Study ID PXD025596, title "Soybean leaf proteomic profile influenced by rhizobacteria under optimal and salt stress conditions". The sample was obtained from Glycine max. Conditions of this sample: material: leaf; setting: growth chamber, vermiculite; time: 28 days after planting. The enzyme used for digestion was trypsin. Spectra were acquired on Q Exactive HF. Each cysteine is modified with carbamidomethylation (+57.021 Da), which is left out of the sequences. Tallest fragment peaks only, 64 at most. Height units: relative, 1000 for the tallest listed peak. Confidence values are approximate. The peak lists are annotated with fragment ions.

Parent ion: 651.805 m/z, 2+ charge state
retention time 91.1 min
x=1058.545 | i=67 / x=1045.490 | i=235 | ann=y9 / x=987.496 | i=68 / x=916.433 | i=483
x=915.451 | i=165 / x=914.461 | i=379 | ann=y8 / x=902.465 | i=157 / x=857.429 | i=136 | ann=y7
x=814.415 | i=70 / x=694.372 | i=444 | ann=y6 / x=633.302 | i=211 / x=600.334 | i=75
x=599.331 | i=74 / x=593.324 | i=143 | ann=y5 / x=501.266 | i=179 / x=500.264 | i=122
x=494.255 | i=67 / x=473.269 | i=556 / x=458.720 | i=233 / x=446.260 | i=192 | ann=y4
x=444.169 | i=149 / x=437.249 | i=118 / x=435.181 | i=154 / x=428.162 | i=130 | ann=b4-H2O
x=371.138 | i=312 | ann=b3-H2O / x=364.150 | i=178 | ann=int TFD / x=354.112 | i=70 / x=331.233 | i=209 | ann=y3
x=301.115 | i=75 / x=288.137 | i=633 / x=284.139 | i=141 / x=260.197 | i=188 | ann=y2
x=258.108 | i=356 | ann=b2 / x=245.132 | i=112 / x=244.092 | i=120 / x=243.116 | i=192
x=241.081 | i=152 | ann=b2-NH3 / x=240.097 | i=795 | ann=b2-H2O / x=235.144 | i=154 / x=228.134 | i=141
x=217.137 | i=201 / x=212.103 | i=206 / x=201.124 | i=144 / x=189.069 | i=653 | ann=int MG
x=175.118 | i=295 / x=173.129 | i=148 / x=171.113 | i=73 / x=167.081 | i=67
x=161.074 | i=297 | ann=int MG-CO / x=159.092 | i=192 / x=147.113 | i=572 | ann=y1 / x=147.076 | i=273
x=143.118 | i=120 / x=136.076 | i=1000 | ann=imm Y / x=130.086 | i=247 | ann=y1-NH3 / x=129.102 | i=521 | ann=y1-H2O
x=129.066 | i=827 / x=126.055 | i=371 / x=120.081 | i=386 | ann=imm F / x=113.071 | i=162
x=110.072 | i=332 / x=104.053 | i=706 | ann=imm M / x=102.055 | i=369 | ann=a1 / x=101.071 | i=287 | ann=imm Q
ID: EQMGYTFDALK
Conf.: near certain
Mods: none; Molecular formula: C58H87N13O19S; Calculated mass: 1301.5962 Da; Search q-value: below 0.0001; Measured neutral mass: 1301.595 Da; Order not shown by the fragments: E1-Q2